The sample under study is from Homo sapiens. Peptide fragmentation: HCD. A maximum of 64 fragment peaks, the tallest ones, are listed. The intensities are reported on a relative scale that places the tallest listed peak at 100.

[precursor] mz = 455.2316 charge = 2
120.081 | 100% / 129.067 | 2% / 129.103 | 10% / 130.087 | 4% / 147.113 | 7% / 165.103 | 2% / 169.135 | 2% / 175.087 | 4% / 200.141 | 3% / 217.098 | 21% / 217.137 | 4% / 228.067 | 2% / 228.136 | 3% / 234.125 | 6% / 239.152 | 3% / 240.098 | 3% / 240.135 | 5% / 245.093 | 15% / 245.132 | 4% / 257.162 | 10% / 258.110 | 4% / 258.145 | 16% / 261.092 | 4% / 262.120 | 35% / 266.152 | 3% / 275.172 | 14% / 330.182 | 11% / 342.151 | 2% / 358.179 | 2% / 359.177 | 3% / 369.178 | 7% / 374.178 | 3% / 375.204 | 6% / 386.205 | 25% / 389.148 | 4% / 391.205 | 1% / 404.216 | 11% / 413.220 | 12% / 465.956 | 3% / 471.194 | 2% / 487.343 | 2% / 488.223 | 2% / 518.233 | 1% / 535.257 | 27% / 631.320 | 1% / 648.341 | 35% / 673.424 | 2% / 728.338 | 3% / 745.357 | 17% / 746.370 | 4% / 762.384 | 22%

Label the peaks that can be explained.
y1 147.113
y2 275.172
y3 404.216
y4 535.257
y5 648.341
y6 762.384
b2 262.120
b3 375.204
y1-H2O 129.103
y1-NH3 130.087
y2-H2O 257.162
y2-NH3 258.145
y3-H2O 386.205
y4-NH3 518.233
y5-NH3 631.320
y6-NH3 745.357
b2-NH3 245.093
b3-NH3 358.179
a2 234.125
int. NL-CO 200.141
int. LM-CO 217.137
int. NL 228.136
int. EQ-H2O 240.098
int. LM 245.132
int. EQ 258.110
int. ME 261.092
int. NLM 359.177
int. LME 374.178
int. MEQ 389.148
int. NLME 488.223
imm. F 120.081

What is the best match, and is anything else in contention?
FNLMEQK (99%)

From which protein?
Beta-adducin (ADD2, P35612), residues 45 to 51.

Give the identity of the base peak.
The identity of the m/z 120.081 peak is imm. F: the immonium ion of phenylalanine.

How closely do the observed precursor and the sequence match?
Calc. m/z 455.2286, error +6.7 ppm.